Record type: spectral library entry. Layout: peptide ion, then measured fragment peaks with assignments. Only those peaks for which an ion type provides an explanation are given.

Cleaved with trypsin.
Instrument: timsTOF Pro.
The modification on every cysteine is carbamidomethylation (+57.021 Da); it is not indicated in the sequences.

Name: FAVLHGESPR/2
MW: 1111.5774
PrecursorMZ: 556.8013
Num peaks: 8
219.113 6 b2+
318.179 5 b3+
359.198 4 y3+
398.207 8 y7++
474.256 4 y9-H2O++
545.265 82 y5+
682.323 100 y6+
795.408 29 y7+
Confidence: 95%

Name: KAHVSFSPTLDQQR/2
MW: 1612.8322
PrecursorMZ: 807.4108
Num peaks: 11
309.202 2 a3+
337.200 3 b3+
431.234 3 y3+
436.262 1 b4+
523.295 2 b5+
857.451 1 y7+
944.497 2 y8+
1178.579 4 y10+
1277.659 1 y11+
1414.701 7 y12+
1613.833 100 precursor+
Confidence: 90%